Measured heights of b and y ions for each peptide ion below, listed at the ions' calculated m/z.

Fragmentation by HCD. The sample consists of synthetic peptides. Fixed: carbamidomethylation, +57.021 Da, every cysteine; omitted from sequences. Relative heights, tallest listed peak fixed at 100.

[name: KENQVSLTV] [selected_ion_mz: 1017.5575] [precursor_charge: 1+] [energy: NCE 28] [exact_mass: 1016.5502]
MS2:
258.145 | 4% b2+ / 372.188 | 5% b3+ / 500.246 | 14% b4+ / 599.315 | 79% b5+ / 686.347 | 35% b6+ / 760.420 | 3% y7+ / 799.431 | 100% b7+ / 900.479 | 64% b8+

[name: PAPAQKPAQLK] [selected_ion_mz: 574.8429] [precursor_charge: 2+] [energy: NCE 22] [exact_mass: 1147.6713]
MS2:
169.097 | 5% b2+ / 260.197 | 1% y2+ / 337.187 | 2% b4+ / 465.246 | 2% b5+ / 490.798 | 100% y9++ / 501.790 | 2% b10++ / 526.317 | 7% y10++ / 556.345 | 5% y5+ / 593.341 | 2% b6+ / 684.440 | 2% y6+
812.499 | 2% y7+ / 883.536 | 1% y8+ / 980.589 | 7% y9+ / 1002.573 | 1% b10+

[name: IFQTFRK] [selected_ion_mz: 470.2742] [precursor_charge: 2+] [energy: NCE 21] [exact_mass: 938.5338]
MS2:
147.113 | 5% y1+ / 261.160 | 40% b2+ / 303.214 | 3% y2+ / 340.198 | 32% y5++ / 389.218 | 11% b3+ / 397.221 | 4% b6++ / 413.732 | 80% y6++ / 450.282 | 10% y3+ / 490.266 | 2% b4+ / 551.330 | 40% y4+
679.389 | 100% y5+ / 793.436 | 6% b6+ / 826.457 | 22% y6+

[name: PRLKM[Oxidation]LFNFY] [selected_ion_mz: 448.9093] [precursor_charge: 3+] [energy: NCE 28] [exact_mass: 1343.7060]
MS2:
182.081 | 100% y1+ / 248.174 | 2% b4++ / 254.161 | 11% b2+ / 329.150 | 12% y2+ / 367.245 | 4% b3+ / 378.233 | 12% b6++ / 451.768 | 24% b7++ / 495.340 | 6% b4+ / 508.789 | 64% b8++ / 582.323 | 26% b9++
642.376 | 5% b5+ / 755.460 | 6% b6+ / 902.528 | 7% b7+ / 1016.571 | 4% b8+

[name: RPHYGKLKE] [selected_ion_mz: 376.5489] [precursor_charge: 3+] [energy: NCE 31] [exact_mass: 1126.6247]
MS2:
148.060 | 40% y1+ / 196.114 | 10% b3++ / 254.161 | 100% b2+ / 276.155 | 28% y2+ / 370.204 | 10% b6++ / 389.239 | 8% y3+ / 391.220 | 61% b3+ / 426.746 | 13% b7++ / 437.743 | 10% y7++ / 554.283 | 6% b4+
574.356 | 18% y5+ / 611.305 | 14% b5+ / 737.419 | 8% y6+ / 739.400 | 17% b6+ / 852.484 | 6% b7+

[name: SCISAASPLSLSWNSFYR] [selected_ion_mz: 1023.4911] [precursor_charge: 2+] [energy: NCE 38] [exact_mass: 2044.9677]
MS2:
175.119 | 23% y1+ / 248.070 | 100% b2+ / 338.182 | 8% y2+ / 361.154 | 21% b3+ / 448.186 | 9% b4+ / 485.251 | 8% y3+ / 519.223 | 3% b5+ / 572.283 | 14% y4+ / 590.260 | 3% b6+ / 686.326 | 16% y5+
872.405 | 14% y6+ / 959.437 | 39% y7+ / 1072.521 | 15% y8+ / 1159.553 | 26% y9+ / 1272.637 | 8% y10+ / 1369.690 | 99% y11+ / 1456.722 | 43% y12+ / 1527.759 | 21% y13+ / 1598.796 | 8% y14+ / 1685.828 | 8% y15+

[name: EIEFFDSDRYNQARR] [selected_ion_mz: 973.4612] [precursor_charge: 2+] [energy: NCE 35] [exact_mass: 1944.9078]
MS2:
175.119 | 100% y1+ / 243.134 | 10% b2+ / 331.220 | 1% y2+ / 372.177 | 12% b3+ / 402.257 | 1% y3+ / 482.265 | 38% y7++ / 519.245 | 3% b4+ / 530.316 | 1% y4+ / 539.779 | 2% y8++ / 583.295 | 26% y9++
787.877 | 5% y12++ / 807.422 | 5% y6+ / 852.398 | 1% y13++ / 886.405 | 32% b14++ / 908.940 | 3% y14++ / 963.523 | 2% y7+ / 983.399 | 1% b8+ / 1139.500 | 2% b9+ / 1615.702 | 2% b13+ / 1771.803 | 5% b14+

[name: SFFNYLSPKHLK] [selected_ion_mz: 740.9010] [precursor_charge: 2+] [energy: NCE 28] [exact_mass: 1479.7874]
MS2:
147.113 | 27% y1+ / 235.108 | 54% b2+ / 260.197 | 21% y2+ / 382.176 | 19% b3+ / 397.256 | 33% y3+ / 493.295 | 5% y8++ / 496.219 | 25% b4+ / 550.317 | 24% y9++ / 611.306 | 13% b10++ / 622.404 | 76% y5+
623.851 | 100% y10++ / 659.282 | 33% b5+ / 667.848 | 14% b11++ / 697.385 | 13% y11++ / 709.436 | 98% y6+ / 772.366 | 10% b6+ / 822.520 | 85% y7+ / 859.398 | 8% b7+ / 985.583 | 47% y8+ / 1099.626 | 47% y9+
1221.605 | 8% b10+ / 1246.694 | 27% y10+ / 1334.689 | 15% b11+